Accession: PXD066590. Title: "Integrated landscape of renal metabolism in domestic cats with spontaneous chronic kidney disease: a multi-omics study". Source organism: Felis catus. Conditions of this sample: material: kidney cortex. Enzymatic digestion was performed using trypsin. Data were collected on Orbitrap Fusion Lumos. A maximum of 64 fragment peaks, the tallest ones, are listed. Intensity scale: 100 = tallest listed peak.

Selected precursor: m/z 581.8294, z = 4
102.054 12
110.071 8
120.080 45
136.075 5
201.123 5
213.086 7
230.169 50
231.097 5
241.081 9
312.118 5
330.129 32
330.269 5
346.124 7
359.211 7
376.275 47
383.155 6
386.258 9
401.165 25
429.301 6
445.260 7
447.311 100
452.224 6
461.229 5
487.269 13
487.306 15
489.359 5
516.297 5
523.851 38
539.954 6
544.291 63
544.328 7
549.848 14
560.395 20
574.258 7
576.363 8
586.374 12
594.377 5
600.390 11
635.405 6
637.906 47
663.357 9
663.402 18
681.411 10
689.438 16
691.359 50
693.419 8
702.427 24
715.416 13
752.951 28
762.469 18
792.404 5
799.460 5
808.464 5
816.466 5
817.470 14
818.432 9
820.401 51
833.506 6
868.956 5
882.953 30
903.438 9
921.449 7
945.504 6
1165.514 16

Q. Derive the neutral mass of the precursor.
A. The calculation (m/z − 1.00728) × 4 returns 2323.288 Da.

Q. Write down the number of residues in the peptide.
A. A total of 14 residues.

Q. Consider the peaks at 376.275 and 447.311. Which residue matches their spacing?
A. A difference of 71.036 is observed; it matches alanine (A), residue mass 71.037.

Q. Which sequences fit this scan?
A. [+229.1629]-EQGFETEDIK[+229.1629]EIAK[+229.1629] (prob. 99%)

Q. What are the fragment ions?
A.
| m/z | ion |
|---|---|
| 376.275 | y1 |
| 447.311 | y2 |
| 560.395 | y3 |
| 689.438 | y4 |
| 523.851 | y5++ |
| 637.906 | y7++ |
| 702.427 | y8++ |
| 752.951 | y9++ |
| 817.470 | y10++ |
| 359.211 | b1 |
| 487.269 | b2 |
| 544.291 | b3 |
| 691.359 | b4 |
| 820.401 | b5 |
| 921.449 | b6 |
| 1165.514 | b8 |
| 818.432 | b10++ |
| 882.953 | b11++ |
| 429.301 | y2-H2O |
| 693.419 | y8-H2O++ |
| 808.464 | y10-H2O++ |
| 903.438 | b6-H2O |
| 516.297 | a3 |
| 663.357 | a4 |
| 792.404 | a5 |
| 213.086 | internal ET-H2O |
| 231.097 | internal ET |
| 346.124 | internal TED |
| 487.306 | internal K[+229.1629]E |
| 586.374 | internal DIK[+229.1629] |
| 600.390 | internal IK[+229.1629]E |
| 715.416 | internal EDIK[+229.1629] |
| 102.054 | imm. E |
| 120.080 | imm. F |
| 230.169 | whole tag |

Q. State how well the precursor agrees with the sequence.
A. Error +0.2 ppm vs. calculated m/z 581.8293.

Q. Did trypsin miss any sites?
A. The missed-cleavage count is 1, with no cut after K10.

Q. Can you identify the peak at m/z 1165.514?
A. mz=1165.514; ion=b8; description=the first 8 residues (EQGFETED), charge 1+

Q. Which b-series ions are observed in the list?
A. b1, b2, b3, b4, b5, b6, b8, b10 and b11.